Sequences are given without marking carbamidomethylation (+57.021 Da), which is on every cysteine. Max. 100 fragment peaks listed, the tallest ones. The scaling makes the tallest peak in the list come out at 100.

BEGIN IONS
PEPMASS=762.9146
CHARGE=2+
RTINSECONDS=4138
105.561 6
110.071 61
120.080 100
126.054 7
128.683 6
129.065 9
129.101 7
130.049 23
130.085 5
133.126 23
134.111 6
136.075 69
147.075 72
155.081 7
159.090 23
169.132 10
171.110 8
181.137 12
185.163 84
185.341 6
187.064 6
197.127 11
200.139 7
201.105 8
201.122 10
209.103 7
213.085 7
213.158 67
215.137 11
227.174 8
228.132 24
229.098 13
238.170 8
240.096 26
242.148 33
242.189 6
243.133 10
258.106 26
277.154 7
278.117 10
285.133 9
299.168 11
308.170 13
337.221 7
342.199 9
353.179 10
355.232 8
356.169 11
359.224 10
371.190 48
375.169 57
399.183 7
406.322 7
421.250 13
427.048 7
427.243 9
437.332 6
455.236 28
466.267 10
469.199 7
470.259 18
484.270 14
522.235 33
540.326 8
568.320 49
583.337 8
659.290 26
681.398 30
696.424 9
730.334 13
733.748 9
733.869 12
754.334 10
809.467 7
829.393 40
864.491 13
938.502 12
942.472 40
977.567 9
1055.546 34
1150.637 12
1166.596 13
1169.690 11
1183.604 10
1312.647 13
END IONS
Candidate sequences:
#1 VLEQLIVAHFPMQ [confident, 99%]
Mods: none; Bonds covered: 11 of 12; Precursor neutral mass: 1523.815 Da
Matched peaks: 110.071 (immonium H), 120.080 (immonium F), 129.065 (y1-H2O), 130.049 (y1-NH3), 147.075 (y1), 171.110 (int VA), 185.163 (a2), 201.105 (int PM-CO), 209.103 (int AH), 213.158 (b2), 215.137 (int LE-CO), 227.174 (int LI), 229.098 (int PM), 240.096 (int EQ-H2O), 242.148 (int QL), 243.133 (int LE), 258.106 (int EQ), 278.117 (y2), 285.133 (int HF), 308.170 (int VAH), 342.199 (b3), 353.179 (int LEQ-H2O), 355.232 (int QLI), 356.169 (int AHF), 371.190 (int LEQ), 375.169 (y3), 421.250 (int IVAH), 455.236 (int VAHF), 470.259 (b4), 484.270 (int LEQL), 522.235 (y4), 583.337 (b5), 659.290 (y5), 696.424 (b6), 730.334 (y6), 829.393 (y7), 942.472 (y8), 1055.546 (y9), 1150.637 (b10), 1166.596 (y10-NH3), 1183.604 (y10), 1312.647 (y11)

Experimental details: The sample was obtained from Homo sapiens. Recorded for this sample: strain: HCA2-hTert; material: primary fibroblasts; genotype: wild type; treatment: heavy SILAC labeling (13C6 Arg, 13C6 Lys); time: 4 days of labeling; medium: SILAC MEM with 15% dialyzed FBS; setting: confluent quiescent culture; fraction: 7. Fragmentation = HCD.